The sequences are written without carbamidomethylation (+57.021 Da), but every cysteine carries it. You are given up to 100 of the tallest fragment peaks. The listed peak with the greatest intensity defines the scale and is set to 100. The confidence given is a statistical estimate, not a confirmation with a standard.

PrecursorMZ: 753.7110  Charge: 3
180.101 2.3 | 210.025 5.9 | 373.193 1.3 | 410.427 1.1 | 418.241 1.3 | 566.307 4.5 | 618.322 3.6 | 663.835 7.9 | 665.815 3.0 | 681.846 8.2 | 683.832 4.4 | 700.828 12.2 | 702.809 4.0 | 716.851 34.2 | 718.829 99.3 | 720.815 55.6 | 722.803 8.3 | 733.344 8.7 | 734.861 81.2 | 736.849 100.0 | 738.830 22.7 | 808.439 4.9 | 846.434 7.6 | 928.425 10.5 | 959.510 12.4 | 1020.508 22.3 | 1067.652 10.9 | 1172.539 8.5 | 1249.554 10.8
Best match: VGRTPECQPFQLLDAEVSGR (confidence 0.90)
Elemental formula: C96H155N29O32S; Precursor error: -0.1 ppm; Matched intensity: 9%; Bond coverage: 7 of 19; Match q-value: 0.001; From protein: PPM-type phosphatase domain-containing protein (CHLRE_04g212300v5, A0A2K3DTX8); Protein positions: 440-459; Residues the ladder does not order: V1-Q8, P9-F10, A15-E16, V17-R20
Explained peaks:
418.241 → y4
618.322 → y6
733.344 → y7
846.434 → y8
928.425 → b8
959.510 → y9
1172.539 → b10

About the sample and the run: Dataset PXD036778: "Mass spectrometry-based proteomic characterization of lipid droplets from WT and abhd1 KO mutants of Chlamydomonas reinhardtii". Sample source (organism): Chlamydomonas reinhardtii. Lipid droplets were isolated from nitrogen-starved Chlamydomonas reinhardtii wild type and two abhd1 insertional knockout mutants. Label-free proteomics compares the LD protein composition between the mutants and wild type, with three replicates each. Experimental condition: material: isolated lipid droplets; treatment: nitrogen starvation; genotype: wild type. Cleavage enzyme: trypsin. Instrument used: Q Exactive HF.